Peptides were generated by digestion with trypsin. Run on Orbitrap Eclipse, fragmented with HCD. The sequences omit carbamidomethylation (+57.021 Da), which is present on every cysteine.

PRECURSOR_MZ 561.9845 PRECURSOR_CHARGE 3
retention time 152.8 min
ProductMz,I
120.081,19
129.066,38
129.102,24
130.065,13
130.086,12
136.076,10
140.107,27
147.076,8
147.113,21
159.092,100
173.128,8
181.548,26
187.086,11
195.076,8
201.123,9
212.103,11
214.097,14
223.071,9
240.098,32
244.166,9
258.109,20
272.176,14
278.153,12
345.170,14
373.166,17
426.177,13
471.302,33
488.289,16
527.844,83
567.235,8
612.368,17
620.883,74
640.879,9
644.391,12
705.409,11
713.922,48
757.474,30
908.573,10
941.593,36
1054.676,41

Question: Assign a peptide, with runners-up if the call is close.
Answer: EQWWLK[Propionyl]LRPLMK
Estimated confidence: fairly confident

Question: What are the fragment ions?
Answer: 147.113 [y1]; 278.153 [y2]; 488.289 [y4]; 644.391 [y5]; 757.474 [y6]; 941.593 [y7]; 471.302 [y7 2+]; 1054.676 [y8]; 527.844 [y8 2+]; 620.883 [y9 2+]; 713.922 [y10 2+]; 258.109 [b2]; 129.102 [y1-H2O]; 130.086 [y1-NH3]; 612.368 [y9-NH3 2+]; 705.409 [y10-NH3 2+]; 240.098 [b2-H2O]; 426.177 [b3-H2O]; 345.170 [internal WW-CO]; 373.166 [internal WW]; 159.092 [W immonium]

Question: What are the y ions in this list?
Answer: y1, y2, y4, y5, y6, y7, y8, y9 and y10.

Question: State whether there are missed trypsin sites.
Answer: There are none.